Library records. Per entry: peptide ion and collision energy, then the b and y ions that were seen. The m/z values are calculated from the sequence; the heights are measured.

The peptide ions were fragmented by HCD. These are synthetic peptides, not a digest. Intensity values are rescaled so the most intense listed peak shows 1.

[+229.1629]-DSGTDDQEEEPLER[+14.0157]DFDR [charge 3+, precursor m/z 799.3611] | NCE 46
175.119 | 1.000 y1
290.146 | 0.080 y2
345.197 | 0.380 b1
361.683 | 0.050 y5²⁺
432.229 | 0.160 b2
437.214 | 0.450 y3
489.251 | 0.240 b3
531.272 | 0.110 y8²⁺
552.241 | 0.190 y4
590.298 | 0.200 b4
705.325 | 0.490 b5
722.358 | 0.020 y5
788.866 | 0.020 y12²⁺
820.352 | 0.520 b6
948.411 | 0.120 b7
1077.453 | 0.050 b8
1206.496 | 0.020 b9

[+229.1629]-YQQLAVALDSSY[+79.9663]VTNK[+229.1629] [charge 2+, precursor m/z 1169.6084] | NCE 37
376.276 | 0.560 y1
393.234 | 0.520 b1
490.319 | 0.390 y2
521.292 | 0.560 b2
591.366 | 0.540 y3
649.351 | 0.790 b3
690.435 | 0.190 y4
762.435 | 0.810 b4
833.472 | 1.000 b5
932.540 | 0.690 b6
1003.577 | 0.380 b7
1020.496 | 0.080 y6
1107.528 | 0.380 y7
1116.661 | 0.110 b8
1222.555 | 0.110 y8
1231.688 | 0.270 b9
1318.720 | 0.050 b10
1335.640 | 0.090 y9
1406.677 | 0.200 y10
1505.745 | 0.100 y11
1576.782 | 0.090 y12
1689.866 | 0.040 y13

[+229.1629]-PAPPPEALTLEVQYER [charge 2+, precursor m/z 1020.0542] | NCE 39
175.119 | 0.190 y1
327.223 | 0.060 b1
398.260 | 1.000 b2
467.225 | 0.020 y3
495.313 | 0.060 b3
595.283 | 0.040 y4
694.352 | 0.140 y5
724.375 | 0.030 y12²⁺
772.901 | 0.190 y13²⁺
818.461 | 0.030 b6
821.428 | 0.040 y14²⁺
823.394 | 0.040 y6
889.498 | 0.050 b7
936.479 | 0.070 y7
1002.582 | 0.050 b8
1037.526 | 0.070 y8
1103.630 | 0.020 b9
1150.610 | 0.040 y9
1221.647 | 0.100 y10
1447.743 | 0.080 y12
1544.796 | 0.070 y13
1641.848 | 0.140 y14
1712.885 | 0.030 y15

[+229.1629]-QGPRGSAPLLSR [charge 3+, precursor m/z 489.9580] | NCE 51
175.119 | 1.000 y1
262.151 | 0.212 y2
293.190 | 0.024 y5²⁺
334.706 | 0.106 b4²⁺
358.229 | 0.682 b1
363.216 | 0.071 b5²⁺
375.235 | 0.212 y3
406.732 | 0.318 b6²⁺
415.250 | 0.835 b2
442.251 | 0.388 b7²⁺
488.319 | 0.247 y4
490.777 | 0.188 b8²⁺
512.303 | 0.082 b3
547.319 | 0.035 b9²⁺
585.372 | 0.329 y5
656.409 | 0.071 y6
668.404 | 0.012 b4
743.441 | 0.082 y7
800.462 | 0.224 y8
812.458 | 0.071 b6
883.495 | 0.094 b7
980.547 | 0.012 b8
1093.632 | 0.047 b9